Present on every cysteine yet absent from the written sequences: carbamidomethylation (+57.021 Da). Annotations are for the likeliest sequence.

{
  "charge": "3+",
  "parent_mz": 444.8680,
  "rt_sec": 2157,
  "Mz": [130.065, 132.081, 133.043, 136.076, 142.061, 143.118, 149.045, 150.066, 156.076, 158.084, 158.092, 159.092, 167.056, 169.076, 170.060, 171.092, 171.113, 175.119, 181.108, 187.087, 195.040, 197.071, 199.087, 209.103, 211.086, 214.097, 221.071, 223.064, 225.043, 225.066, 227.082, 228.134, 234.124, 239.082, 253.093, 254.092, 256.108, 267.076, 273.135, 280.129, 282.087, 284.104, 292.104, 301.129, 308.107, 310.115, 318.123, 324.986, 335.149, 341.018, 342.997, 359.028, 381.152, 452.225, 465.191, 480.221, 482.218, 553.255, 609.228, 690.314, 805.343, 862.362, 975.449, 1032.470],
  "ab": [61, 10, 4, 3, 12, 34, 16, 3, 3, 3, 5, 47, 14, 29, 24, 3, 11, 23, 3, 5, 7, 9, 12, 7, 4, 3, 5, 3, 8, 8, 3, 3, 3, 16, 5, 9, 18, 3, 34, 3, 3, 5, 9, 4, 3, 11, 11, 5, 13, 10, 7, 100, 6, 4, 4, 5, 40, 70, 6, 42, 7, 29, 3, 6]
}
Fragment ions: 175.119: y1 +R | 335.149: y2 +C | 482.218: y3 +F | 553.255: y4 +A | 690.314: y5 +H | 805.343: y6 +D | 862.362: y7 +G | 975.449: y8 +L | 1032.470: y9 +G | 301.129: b2 +NW | 158.092: y1-NH3 | 318.123: y2-NH3 | 465.191: y3-NH3 | 284.104: b2-NH3 | 273.135: a2 | 228.134: int GLG | 310.115: int GDH | 381.152: int GDHA | 133.043: immonium C(cam) | 159.092: immonium W
Interpretation: NWGLGDHAFCR - 0.99
PTMs: only the fixed ones
Molecular formula: C58H81N19O16S
Calculated mass: 1331.5829 Da
Explained intensity: 42%
Bonds covered: 9 of 10
Protein's organism: Equus caballus
Neutral mass: 1331.582 Da

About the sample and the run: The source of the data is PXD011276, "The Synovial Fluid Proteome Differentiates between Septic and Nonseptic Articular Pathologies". The sample comes from Equus caballus. Recorded for this sample: material: synovial fluid; health: osteoarthritis; extract: ProteoMiner low-abundance protein enrichment, on-bead tryptic digest. The digesting enzyme was trypsin. Measurements were performed with Q Exactive as the instrument.